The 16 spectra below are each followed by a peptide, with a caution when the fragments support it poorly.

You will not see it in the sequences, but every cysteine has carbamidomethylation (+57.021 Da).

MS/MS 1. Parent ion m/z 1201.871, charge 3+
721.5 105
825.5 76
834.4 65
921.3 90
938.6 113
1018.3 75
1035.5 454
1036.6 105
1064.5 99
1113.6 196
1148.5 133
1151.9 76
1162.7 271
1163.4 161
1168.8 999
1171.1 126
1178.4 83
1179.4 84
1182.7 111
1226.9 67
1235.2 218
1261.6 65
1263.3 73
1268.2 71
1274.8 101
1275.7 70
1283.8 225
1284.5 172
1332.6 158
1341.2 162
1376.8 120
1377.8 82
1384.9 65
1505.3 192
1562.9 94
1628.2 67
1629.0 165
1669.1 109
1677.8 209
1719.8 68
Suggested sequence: RIGDLQAAIEDEMES(+79.97)DENEDLINSLQDMVTK via the M+2 peak [high, 99%]
Bond coverage: 15 of 30
Neutral mass: 3602.591 Da (M+2 peak)
Ions assigned:
721.5 105 y_6+
825.5 76 b_8+
834.4 65 y_7+
921.3 90 y_8+
938.6 113 b_9+
1018.3 75 unassigned
1035.5 454 y_9+
1036.6 105 y_9+ 13C
1064.5 99 b_19-H3PO4++
1113.6 196 b_19++
1148.5 133 y_10+
1151.9 76 unassigned
1162.7 271 unassigned
1163.4 161 unassigned
1168.8 999 precursor-H3PO4+++
1171.1 126 b_20++
1178.4 83 b_21-H3PO4++
1179.4 84 unassigned
1182.7 111 b_11+
1226.9 67 unassigned
1235.2 218 b_22-H3PO4++
1261.6 65 y_11+
1263.3 73 unassigned
1268.2 71 y_21++
1274.8 101 unassigned
1275.7 70 unassigned
1283.8 225 unassigned
1284.5 172 b_22++
1332.6 158 unassigned
1341.2 162 b_23++
1376.8 120 y_12+
1377.8 82 y_12+ 13C
1384.9 65 b_24++
1505.3 192 b_26++
1562.9 94 b_27++
1628.2 67 b_28++
1629.0 165 unassigned
1669.1 109 unassigned
1677.8 209 b_29++
1719.8 68 unassigned

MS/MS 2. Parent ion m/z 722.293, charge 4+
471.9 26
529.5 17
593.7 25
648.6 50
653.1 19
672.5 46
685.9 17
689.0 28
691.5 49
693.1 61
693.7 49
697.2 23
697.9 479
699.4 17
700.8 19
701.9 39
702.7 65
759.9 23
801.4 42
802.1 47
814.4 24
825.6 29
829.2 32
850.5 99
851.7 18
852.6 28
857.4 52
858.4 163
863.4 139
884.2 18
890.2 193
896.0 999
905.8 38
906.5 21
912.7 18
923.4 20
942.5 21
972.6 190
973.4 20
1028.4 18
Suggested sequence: SLLSHEFQDETDTEEETLYS(+79.97)S(+79.97)KH via the M+1 peak [very low, 20%]; else SLLSHEFQDET(+79.97)DTEEETLYSS(+79.97)KH via the M+1 peak [very low, 5%]; else SLLSHEFQDETDT(+79.97)EEETLYSS(+79.97)KH via the M+1 peak [very low, 5%]; else SLLSHEFQDETDTEEETLY(+79.97)SS(+79.97)KH via the M+1 peak [very low, 5%]
Neutral mass: 2885.143 Da (M+1 peak)
Ions assigned for the leading candidate:
471.9 26 b_8++
529.5 17 unassigned
593.7 25 b_10++
648.6 50 unassigned
653.1 19 unassigned
672.5 46 unassigned
685.9 17 unassigned
689.0 28 unassigned
691.5 49 unassigned
693.1 61 unassigned
693.7 49 unassigned
697.2 23 unassigned
697.9 479 precursor-H3PO4++++
699.4 17 unassigned
700.8 19 unassigned
701.9 39 b_12++
702.7 65 unassigned
759.9 23 unassigned
801.4 42 y_13-H3PO4++
802.1 47 unassigned
814.4 24 b_7+
825.6 29 unassigned
829.2 32 unassigned
850.5 99 y_13++
851.7 18 unassigned
852.6 28 unassigned
857.4 52 unassigned
858.4 163 y_20+++
863.4 139 y_21-H3PO4+++
884.2 18 unassigned
890.2 193 unassigned
896.0 999 y_21+++
905.8 38 unassigned
906.5 21 unassigned
912.7 18 unassigned
923.4 20 unassigned
942.5 21 b_8+
972.6 190 y_15++
973.4 20 unassigned
1028.4 18 unassigned

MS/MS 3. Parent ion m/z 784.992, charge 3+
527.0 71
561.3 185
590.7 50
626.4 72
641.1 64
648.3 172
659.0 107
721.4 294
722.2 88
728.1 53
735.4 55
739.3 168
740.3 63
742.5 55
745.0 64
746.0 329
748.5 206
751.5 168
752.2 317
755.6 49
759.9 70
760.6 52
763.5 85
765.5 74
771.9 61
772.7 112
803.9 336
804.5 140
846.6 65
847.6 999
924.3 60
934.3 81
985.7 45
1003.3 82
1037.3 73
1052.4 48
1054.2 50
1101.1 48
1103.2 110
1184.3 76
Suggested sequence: SLSS(+79.97)GFSPEEAQQQDEEFEK via the M+1 peak [very low, 35%]; else SLS(+79.97)SGFSPEEAQQQDEEFEK via the M+1 peak [very low, 35%]; else S(+79.97)LSSGFSPEEAQQQDEEFEK via the M+1 peak [very low, 15%]
Neutral mass: 2351.954 Da (M+1 peak)
Ions assigned for the leading candidate:
527.0 71 unassigned
561.3 185 b_6-H3PO4+
590.7 50 unassigned
626.4 72 y_10++
641.1 64 unassigned
648.3 172 b_7-H3PO4+
659.0 107 unassigned
721.4 294 unassigned
722.2 88 unassigned
728.1 53 unassigned
735.4 55 unassigned
739.3 168 unassigned
740.3 63 unassigned
742.5 55 unassigned
745.0 64 unassigned
746.0 329 b_7+
748.5 206 unassigned
751.5 168 unassigned
752.2 317 precursor-H3PO4+++
755.6 49 y_12++
759.9 70 unassigned
760.6 52 unassigned
763.5 85 unassigned
765.5 74 unassigned
771.9 61 unassigned
772.7 112 unassigned
803.9 336 y_13++
804.5 140 unassigned
846.6 65 unassigned
847.6 999 y_14++
924.3 60 y_7+
934.3 81 unassigned
985.7 45 unassigned
1003.3 82 unassigned
1037.3 73 unassigned
1052.4 48 y_8+
1054.2 50 unassigned
1101.1 48 unassigned
1103.2 110 b_19++
1184.3 76 unassigned

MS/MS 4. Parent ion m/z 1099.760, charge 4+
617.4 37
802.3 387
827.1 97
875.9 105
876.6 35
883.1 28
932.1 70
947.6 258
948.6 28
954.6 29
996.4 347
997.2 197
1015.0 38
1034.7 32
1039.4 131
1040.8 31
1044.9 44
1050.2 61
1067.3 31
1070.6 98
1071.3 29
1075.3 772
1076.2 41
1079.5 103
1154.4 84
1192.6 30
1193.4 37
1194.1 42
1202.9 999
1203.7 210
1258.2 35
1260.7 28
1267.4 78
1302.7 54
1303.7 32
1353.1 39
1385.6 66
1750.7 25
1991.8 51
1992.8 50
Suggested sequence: LQPEQGS(+79.97)PKKCEAEEAEPPAATQPQTSETQISHLPESER via the M+1 peak [fairly high, 90%]
Bond coverage: 8 of 38
Neutral mass: 4395.011 Da (M+1 peak)
Ions assigned:
617.4 37 y_5+
802.3 387 y_22+++ or b_7-H2O+
827.1 97 unassigned
875.9 105 unassigned
876.6 35 unassigned
883.1 28 b_16-H3PO4++
932.1 70 b_16++
947.6 258 b_17-H3PO4++ or b_9-H3PO4+
948.6 28 unassigned
954.6 29 y_8+
996.4 347 b_17++ or b_18-H3PO4++
997.2 197 unassigned
1015.0 38 unassigned
1034.7 32 y_18++
1039.4 131 unassigned
1040.8 31 unassigned
1044.9 44 unassigned
1050.2 61 unassigned
1067.3 31 unassigned
1070.6 98 unassigned
1071.3 29 unassigned
1075.3 772 precursor-H3PO4++++
1076.2 41 unassigned
1079.5 103 unassigned
1154.4 84 y_21++ or y_31-H2O+++
1192.6 30 y_32+++
1193.4 37 unassigned
1194.1 42 unassigned
1202.9 999 y_22++
1203.7 210 unassigned
1258.2 35 y_23-H2O++
1260.7 28 unassigned
1267.4 78 unassigned
1302.7 54 y_24++
1303.7 32 unassigned
1353.1 39 unassigned
1385.6 66 y_37+++
1750.7 25 unassigned
1991.8 51 b_17+
1992.8 50 b_17+ 13C

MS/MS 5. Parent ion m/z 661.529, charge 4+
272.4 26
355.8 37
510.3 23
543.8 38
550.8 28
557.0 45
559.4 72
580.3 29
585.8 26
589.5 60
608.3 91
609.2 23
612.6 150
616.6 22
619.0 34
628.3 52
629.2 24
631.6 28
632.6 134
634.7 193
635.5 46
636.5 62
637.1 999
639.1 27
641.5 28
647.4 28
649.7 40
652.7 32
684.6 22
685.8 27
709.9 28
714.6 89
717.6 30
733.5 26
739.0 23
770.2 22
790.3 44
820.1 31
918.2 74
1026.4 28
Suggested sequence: RRT(+79.97)FS(+79.97)YDEIHGQDSGAEDSIAK via the M+1 peak [medium, 70%]; else RRTFS(+79.97)Y(+79.97)DEIHGQDSGAEDSIAK via the M+1 peak [very low, 10%]
Neutral mass: 2642.087 Da (M+1 peak)
Ions assigned for the leading candidate:
272.4 26 b_4-H3PO4++
355.8 37 b_5-H3PO4++
510.3 23 unassigned
543.8 38 unassigned
550.8 28 unassigned
557.0 45 unassigned
559.4 72 b_8-H3PO4++
580.3 29 unassigned
585.8 26 unassigned
589.5 60 unassigned
608.3 91 b_8++
609.2 23 unassigned
612.6 150 y_17+++ or b_14-H2O+++
616.6 22 unassigned
619.0 34 unassigned
628.3 52 unassigned
629.2 24 unassigned
631.6 28 unassigned
632.6 134 unassigned
634.7 193 unassigned
635.5 46 unassigned
636.5 62 unassigned
637.1 999 precursor-H3PO4++++
639.1 27 unassigned
641.5 28 unassigned
647.4 28 unassigned
649.7 40 unassigned
652.7 32 unassigned
684.6 22 unassigned
685.8 27 unassigned
709.9 28 unassigned
714.6 89 y_14++
717.6 30 unassigned
733.5 26 unassigned
739.0 23 unassigned
770.2 22 unassigned
790.3 44 unassigned
820.1 31 unassigned
918.2 74 unassigned
1026.4 28 unassigned

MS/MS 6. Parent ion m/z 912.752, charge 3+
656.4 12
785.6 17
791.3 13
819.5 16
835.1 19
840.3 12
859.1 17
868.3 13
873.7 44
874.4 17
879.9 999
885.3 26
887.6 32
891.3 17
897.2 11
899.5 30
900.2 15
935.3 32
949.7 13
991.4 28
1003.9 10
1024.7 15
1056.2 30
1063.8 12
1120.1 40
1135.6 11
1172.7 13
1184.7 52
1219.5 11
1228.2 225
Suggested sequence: S(+79.97)ISEQELAEVADEYMLSLEENKK via the M+1 peak [medium, 75%]; else SIS(+79.97)EQELAEVADEYMLSLEENKK via the M+1 peak [very low, 15%]
Neutral mass: 2735.234 Da (M+1 peak)
Ions assigned for the leading candidate:
656.4 12 unassigned
785.6 17 unassigned
791.3 13 unassigned
819.5 16 unassigned
835.1 19 unassigned
840.3 12 unassigned
859.1 17 unassigned
868.3 13 unassigned
873.7 44 unassigned
874.4 17 unassigned
879.9 999 precursor-H3PO4+++
885.3 26 unassigned
887.6 32 unassigned
891.3 17 unassigned
897.2 11 unassigned
899.5 30 y_15++
900.2 15 unassigned
935.3 32 y_16++
949.7 13 unassigned
991.4 28 y_17++
1003.9 10 unassigned
1024.7 15 unassigned
1056.2 30 y_18++
1063.8 12 unassigned
1120.1 40 y_19++
1135.6 11 unassigned
1172.7 13 unassigned
1184.7 52 y_20++
1219.5 11 unassigned
1228.2 225 y_21++

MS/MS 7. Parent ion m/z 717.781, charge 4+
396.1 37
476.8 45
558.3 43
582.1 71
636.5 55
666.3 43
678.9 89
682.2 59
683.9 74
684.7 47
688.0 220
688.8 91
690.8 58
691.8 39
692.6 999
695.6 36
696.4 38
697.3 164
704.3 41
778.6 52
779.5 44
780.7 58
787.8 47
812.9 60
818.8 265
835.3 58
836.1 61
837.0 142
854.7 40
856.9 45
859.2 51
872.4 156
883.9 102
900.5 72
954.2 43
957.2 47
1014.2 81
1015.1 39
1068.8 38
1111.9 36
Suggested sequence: EGINPGYDDYADS(+79.97)DEDQHDAYLER via the M+1 peak [low, 50%]; else EGINPGYDDYADSDEDQHDAY(+79.97)LER via the M+1 peak [very low, 35%]
Neutral mass: 2867.095 Da (M+1 peak)
Ions assigned for the leading candidate:
396.1 37 unassigned
476.8 45 unassigned
558.3 43 unassigned
582.1 71 unassigned
636.5 55 unassigned
666.3 43 unassigned
678.9 89 unassigned
682.2 59 unassigned
683.9 74 unassigned
684.7 47 unassigned
688.0 220 unassigned
688.8 91 unassigned
690.8 58 unassigned
691.8 39 unassigned
692.6 999 precursor-H3PO4++++
695.6 36 unassigned
696.4 38 unassigned
697.3 164 unassigned
704.3 41 unassigned
778.6 52 unassigned
779.5 44 unassigned
780.7 58 unassigned
787.8 47 unassigned
812.9 60 unassigned
818.8 265 y_20+++
835.3 58 unassigned
836.1 61 unassigned
837.0 142 y_13++
854.7 40 unassigned
856.9 45 unassigned
859.2 51 unassigned
872.4 156 y_14++
883.9 102 unassigned
900.5 72 unassigned
954.2 43 unassigned
957.2 47 unassigned
1014.2 81 unassigned
1015.1 39 unassigned
1068.8 38 y_17++
1111.9 36 unassigned

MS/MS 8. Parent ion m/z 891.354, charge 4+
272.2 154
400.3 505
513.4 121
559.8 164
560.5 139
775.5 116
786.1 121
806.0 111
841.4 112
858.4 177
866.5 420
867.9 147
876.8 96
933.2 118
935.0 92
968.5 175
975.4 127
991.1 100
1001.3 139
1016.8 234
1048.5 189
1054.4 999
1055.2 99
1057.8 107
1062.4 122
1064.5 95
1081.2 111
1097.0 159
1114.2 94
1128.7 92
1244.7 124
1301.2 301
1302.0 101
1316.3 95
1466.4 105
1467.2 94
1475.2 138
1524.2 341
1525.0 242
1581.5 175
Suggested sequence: TFTPLPEFEQDEDDGEVT(+79.97)EDS(+79.97)DEDFIQPR via the M+2 peak [fairly high, 85%]
Bond coverage: 10 of 28
Neutral mass: 3561.387 Da (M+2 peak)
Ions assigned:
272.2 154 y_2+
400.3 505 y_3+
513.4 121 y_4+
559.8 164 unassigned
560.5 139 b_5+
775.5 116 y_6+
786.1 121 unassigned
806.0 111 unassigned
841.4 112 unassigned
858.4 177 unassigned
866.5 420 precursor-H3PO4++++
867.9 147 unassigned
876.8 96 unassigned
933.2 118 b_8+
935.0 92 unassigned
968.5 175 unassigned
975.4 127 b_17++
991.1 100 unassigned
1001.3 139 unassigned
1016.8 234 b_18-H3PO4++
1048.5 189 unassigned
1054.4 999 unassigned
1055.2 99 unassigned
1057.8 107 unassigned
1062.4 122 b_9+
1064.5 95 unassigned
1081.2 111 unassigned
1097.0 159 unassigned
1114.2 94 unassigned
1128.7 92 y_18++
1244.7 124 unassigned
1301.2 301 y_10+
1302.0 101 unassigned
1316.3 95 unassigned
1466.4 105 unassigned
1467.2 94 unassigned
1475.2 138 unassigned
1524.2 341 b_25++
1525.0 242 unassigned
1581.5 175 b_26++

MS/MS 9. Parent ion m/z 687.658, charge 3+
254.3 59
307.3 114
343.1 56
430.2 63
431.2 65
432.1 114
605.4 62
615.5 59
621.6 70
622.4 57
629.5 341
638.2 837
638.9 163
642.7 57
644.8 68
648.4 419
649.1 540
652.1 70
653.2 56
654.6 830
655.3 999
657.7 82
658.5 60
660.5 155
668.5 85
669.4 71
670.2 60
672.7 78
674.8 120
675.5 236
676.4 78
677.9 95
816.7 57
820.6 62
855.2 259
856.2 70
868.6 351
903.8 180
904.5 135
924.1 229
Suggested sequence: none found
Neutral mass: 2059.952 Da

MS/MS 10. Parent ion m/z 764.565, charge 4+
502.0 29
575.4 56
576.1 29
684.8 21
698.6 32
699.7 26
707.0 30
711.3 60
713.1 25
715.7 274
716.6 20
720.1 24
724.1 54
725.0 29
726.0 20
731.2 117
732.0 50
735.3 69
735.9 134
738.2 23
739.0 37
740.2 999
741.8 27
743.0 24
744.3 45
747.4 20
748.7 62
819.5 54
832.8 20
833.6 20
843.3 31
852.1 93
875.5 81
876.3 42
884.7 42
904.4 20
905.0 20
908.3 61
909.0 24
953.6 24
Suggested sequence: M(+15.99)GQAGS(+79.97)TISNS(+79.97)HAQPFDFPDDSQNAKK via the M+1 peak [very low, 15%]; else M(+15.99)GQAGS(+79.97)TIS(+79.97)NSHAQPFDFPDDSQNAKK via the M+1 peak [very low, 15%]; else M(+15.99)GQAGSTIS(+79.97)NS(+79.97)HAQPFDFPDDSQNAKK via the M+1 peak [very low, 10%]
Neutral mass: 3054.231 Da (M+1 peak)
Ions assigned for the leading candidate:
502.0 29 unassigned
575.4 56 unassigned
576.1 29 unassigned
684.8 21 unassigned
698.6 32 unassigned
699.7 26 unassigned
707.0 30 unassigned
711.3 60 b_7-H2O+
713.1 25 unassigned
715.7 274 unassigned
716.6 20 unassigned
720.1 24 unassigned
724.1 54 unassigned
725.0 29 unassigned
726.0 20 unassigned
731.2 117 unassigned
732.0 50 unassigned
735.3 69 unassigned
735.9 134 unassigned
738.2 23 unassigned
739.0 37 unassigned
740.2 999 precursor-H3PO4++++
741.8 27 unassigned
743.0 24 unassigned
744.3 45 b_8-H3PO4+
747.4 20 unassigned
748.7 62 unassigned
819.5 54 unassigned
832.8 20 unassigned
833.6 20 unassigned
843.3 31 unassigned
852.1 93 unassigned
875.5 81 y_24-H3PO4+++
876.3 42 unassigned
884.7 42 unassigned
904.4 20 b_17-H3PO4++
905.0 20 unassigned
908.3 61 unassigned
909.0 24 unassigned
953.6 24 unassigned

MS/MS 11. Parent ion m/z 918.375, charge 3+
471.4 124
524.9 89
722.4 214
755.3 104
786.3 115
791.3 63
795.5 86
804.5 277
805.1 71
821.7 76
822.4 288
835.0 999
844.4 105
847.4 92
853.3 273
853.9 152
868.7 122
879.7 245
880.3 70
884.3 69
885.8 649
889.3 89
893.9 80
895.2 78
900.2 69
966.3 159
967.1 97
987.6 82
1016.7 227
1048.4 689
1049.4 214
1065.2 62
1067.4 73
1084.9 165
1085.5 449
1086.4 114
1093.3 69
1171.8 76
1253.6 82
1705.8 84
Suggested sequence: SRS(+79.97)PVDS(+79.97)PVPASM(+15.99)FAPEPSS(+79.97)PGAAR [low, 55%]; else SRS(+79.97)PVDS(+79.97)PVPASM(+15.99)FAPEPS(+79.97)SPGAAR [very low, 20%]; else S(+79.97)RSPVDS(+79.97)PVPASM(+15.99)FAPEPSS(+79.97)PGAAR [very low, 5%]
Neutral mass: 2752.103 Da
Ions assigned for the leading candidate:
471.4 124 y_5+
524.9 89 y_10++
722.4 214 b_6+
755.3 104 unassigned
786.3 115 y_15++
791.3 63 b_7-H3PO4+
795.5 86 unassigned
804.5 277 b_15-H3PO4++ or y_8-H2O+
805.1 71 unassigned
821.7 76 unassigned
822.4 288 y_8+
835.0 999 y_16++
844.4 105 b_15-H2O++
847.4 92 unassigned
853.3 273 b_15++ or b_16-H3PO4++
853.9 152 unassigned
868.7 122 unassigned
879.7 245 unassigned
880.3 70 unassigned
884.3 69 unassigned
885.8 649 precursor-H3PO4+++
889.3 89 b_7+
893.9 80 unassigned
895.2 78 unassigned
900.2 69 unassigned
966.3 159 b_17++ or b_18-H3PO4++
967.1 97 unassigned
987.6 82 b_9-H3PO4+
1016.7 227 y_19++
1048.4 689 y_10+
1049.4 214 y_10+ 13C
1065.2 62 y_20-H2O++
1067.4 73 b_9-H2O+
1084.9 165 unassigned
1085.5 449 b_9+
1086.4 114 b_9+ 13C
1093.3 69 b_20-H3PO4++
1171.8 76 unassigned
1253.6 82 b_11+
1705.8 84 b_15+

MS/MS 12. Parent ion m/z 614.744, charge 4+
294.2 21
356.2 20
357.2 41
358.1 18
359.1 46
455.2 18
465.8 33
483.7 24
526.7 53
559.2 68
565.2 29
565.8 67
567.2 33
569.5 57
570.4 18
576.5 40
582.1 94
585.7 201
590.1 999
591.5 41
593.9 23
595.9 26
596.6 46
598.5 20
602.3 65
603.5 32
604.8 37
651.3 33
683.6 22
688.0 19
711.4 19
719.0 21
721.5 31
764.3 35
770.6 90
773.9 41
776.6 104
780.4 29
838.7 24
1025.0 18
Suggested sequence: HNQDSQHCS(+79.97)LSGDEEDELFK via the M+1 peak [very low, 30%]; else HNQDSQHCSLS(+79.97)GDEEDELFK via the M+1 peak [very low, 25%]; else HNQDS(+79.97)QHCSLSGDEEDELFK via the M+1 peak [very low, 5%]
Neutral mass: 2454.947 Da (M+1 peak)
Ions assigned for the leading candidate:
294.2 21 y_2+
356.2 20 unassigned
357.2 41 unassigned
358.1 18 unassigned
359.1 46 unassigned
455.2 18 unassigned
465.8 33 unassigned
483.7 24 unassigned
526.7 53 unassigned
559.2 68 unassigned
565.2 29 b_5-NH3+
565.8 67 unassigned
567.2 33 unassigned
569.5 57 unassigned
570.4 18 unassigned
576.5 40 unassigned
582.1 94 b_5+
585.7 201 unassigned
590.1 999 precursor-H3PO4++++
591.5 41 unassigned
593.9 23 unassigned
595.9 26 unassigned
596.6 46 unassigned
598.5 20 unassigned
602.3 65 unassigned
603.5 32 unassigned
604.8 37 unassigned
651.3 33 y_5+
683.6 22 unassigned
688.0 19 unassigned
711.4 19 unassigned
719.0 21 unassigned
721.5 31 unassigned
764.3 35 unassigned
770.6 90 b_19+++
773.9 41 b_13++
776.6 104 unassigned
780.4 29 y_6+
838.7 24 unassigned
1025.0 18 unassigned

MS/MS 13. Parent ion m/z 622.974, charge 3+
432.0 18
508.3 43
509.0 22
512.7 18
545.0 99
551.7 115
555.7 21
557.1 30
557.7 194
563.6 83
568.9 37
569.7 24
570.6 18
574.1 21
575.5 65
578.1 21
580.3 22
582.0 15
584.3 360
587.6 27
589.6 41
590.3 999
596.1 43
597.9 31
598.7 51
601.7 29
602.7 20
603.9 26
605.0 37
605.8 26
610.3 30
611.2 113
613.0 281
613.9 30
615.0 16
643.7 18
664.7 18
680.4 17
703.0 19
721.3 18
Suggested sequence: none found
Neutral mass: 1865.900 Da

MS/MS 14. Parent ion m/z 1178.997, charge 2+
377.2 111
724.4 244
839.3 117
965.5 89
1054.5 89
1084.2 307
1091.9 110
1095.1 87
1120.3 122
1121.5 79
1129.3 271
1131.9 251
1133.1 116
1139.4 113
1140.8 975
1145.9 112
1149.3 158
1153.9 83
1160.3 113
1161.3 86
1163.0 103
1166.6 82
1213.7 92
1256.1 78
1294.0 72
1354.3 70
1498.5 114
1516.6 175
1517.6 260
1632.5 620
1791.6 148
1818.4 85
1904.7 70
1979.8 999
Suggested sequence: NYVPSYDPSS(+79.97)PQTSQSWYLG via the M+1 peak [medium, 70%]; else NYVPSYDPS(+79.97)SPQTSQSWYLG via the M+1 peak [very low, 20%]
Neutral mass: 2355.979 Da (M+1 peak)
Ions assigned for the leading candidate:
377.2 111 b_3+
724.4 244 b_6+
839.3 117 b_7+
965.5 89 unassigned
1054.5 89 unassigned
1084.2 307 unassigned
1091.9 110 unassigned
1095.1 87 unassigned
1120.3 122 unassigned
1121.5 79 unassigned
1129.3 271 unassigned
1131.9 251 unassigned
1133.1 116 unassigned
1139.4 113 unassigned
1140.8 975 unassigned
1145.9 112 unassigned
1149.3 158 unassigned
1153.9 83 unassigned
1160.3 113 unassigned
1161.3 86 unassigned
1163.0 103 unassigned
1166.6 82 y_10+
1213.7 92 unassigned
1256.1 78 unassigned
1294.0 72 unassigned
1354.3 70 unassigned
1498.5 114 b_13-H2O+
1516.6 175 b_13+
1517.6 260 y_13+
1632.5 620 y_14+
1791.6 148 unassigned
1818.4 85 unassigned
1904.7 70 unassigned
1979.8 999 y_17+

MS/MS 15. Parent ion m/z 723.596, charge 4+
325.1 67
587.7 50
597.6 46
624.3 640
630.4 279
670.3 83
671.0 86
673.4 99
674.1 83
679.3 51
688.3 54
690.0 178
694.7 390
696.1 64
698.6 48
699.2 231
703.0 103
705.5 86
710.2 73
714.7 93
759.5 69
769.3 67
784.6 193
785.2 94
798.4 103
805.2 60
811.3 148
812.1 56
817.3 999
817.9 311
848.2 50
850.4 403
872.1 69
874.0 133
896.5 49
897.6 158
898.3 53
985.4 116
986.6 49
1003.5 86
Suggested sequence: EAAAVGSSSKDERS(+79.97)PQNLSHAVEEALK via the M+1 peak [low, 60%]; else EAAAVGSSS(+79.97)KDERSPQNLSHAVEEALK via the M+1 peak [very low, 15%]; else EAAAVGS(+79.97)SSKDERSPQNLSHAVEEALK via the M+1 peak [very low, 5%]; else EAAAVGSS(+79.97)SKDERSPQNLSHAVEEALK via the M+1 peak [very low, 5%]
Neutral mass: 2890.355 Da (M+1 peak)
Ions assigned for the leading candidate:
325.1 67 b_4-H2O+
587.7 50 unassigned
597.6 46 unassigned
624.3 640 unassigned
630.4 279 y_16+++
670.3 83 y_6-H2O+ or y_12++
671.0 86 unassigned
673.4 99 b_8+
674.1 83 unassigned
679.3 51 b_14-H3PO4++
688.3 54 y_6+
690.0 178 unassigned
694.7 390 unassigned
696.1 64 unassigned
698.6 48 unassigned
699.2 231 precursor-H3PO4++++
703.0 103 unassigned
705.5 86 unassigned
710.2 73 unassigned
714.7 93 unassigned
759.5 69 y_7+
769.3 67 y_20+++
784.6 193 unassigned
785.2 94 unassigned
798.4 103 y_21+++
805.2 60 unassigned
811.3 148 b_23+++ or y_22-H2O+++
812.1 56 unassigned
817.3 999 y_22+++
817.9 311 unassigned
848.2 50 unassigned
850.4 403 y_23+++
872.1 69 unassigned
874.0 133 y_24+++
896.5 49 y_8+
897.6 158 y_25+++ or b_17++
898.3 53 unassigned
985.4 116 b_11-H2O+
986.6 49 unassigned
1003.5 86 b_11+

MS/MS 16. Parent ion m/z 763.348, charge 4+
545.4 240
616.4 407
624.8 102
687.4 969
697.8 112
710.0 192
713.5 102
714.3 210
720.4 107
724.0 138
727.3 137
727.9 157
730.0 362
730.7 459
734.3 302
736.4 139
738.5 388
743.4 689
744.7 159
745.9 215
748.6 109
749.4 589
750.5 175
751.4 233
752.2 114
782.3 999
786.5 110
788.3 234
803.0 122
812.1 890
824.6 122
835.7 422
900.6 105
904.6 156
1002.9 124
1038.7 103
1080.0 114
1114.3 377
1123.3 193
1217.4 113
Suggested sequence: AISVRGDS(+79.97)EEVS(+79.97)GAEEEVATSVAAPTTVK via the M+1 peak [very low, 25%]; else AIS(+79.97)VRGDS(+79.97)EEVSGAEEEVATSVAAPTTVK via the M+1 peak [very low, 25%]; else AIS(+79.97)VRGDSEEVS(+79.97)GAEEEVATSVAAPTTVK via the M+1 peak [very low, 25%]
Neutral mass: 3049.363 Da (M+1 peak)
Ions assigned for the leading candidate:
545.4 240 y_5+
616.4 407 y_6+
624.8 102 unassigned
687.4 969 y_7+
697.8 112 unassigned
710.0 192 unassigned
713.5 102 unassigned
714.3 210 unassigned
720.4 107 unassigned
724.0 138 unassigned
727.3 137 unassigned
727.9 157 unassigned
730.0 362 unassigned
730.7 459 unassigned
734.3 302 unassigned
736.4 139 unassigned
738.5 388 precursor-H3PO4++++
743.4 689 unassigned
744.7 159 unassigned
745.9 215 unassigned
748.6 109 unassigned
749.4 589 unassigned
750.5 175 unassigned
751.4 233 unassigned
752.2 114 unassigned
782.3 999 unassigned
786.5 110 y_8+
788.3 234 unassigned
803.0 122 unassigned
812.1 890 unassigned
824.6 122 b_15++
835.7 422 unassigned
900.6 105 unassigned
904.6 156 b_17-H3PO4++
1002.9 124 b_18++
1038.7 103 b_19++
1080.0 114 b_20-H2O++
1114.3 377 unassigned
1123.3 193 unassigned
1217.4 113 b_23++

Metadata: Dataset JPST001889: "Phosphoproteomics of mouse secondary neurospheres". The biological material was derived from Mus musculus. Proteins were subjected to digestion with trypsin. Run on LTQ Orbitrap. Fragments were measured at unit resolution, so match them within 0.5 m/z.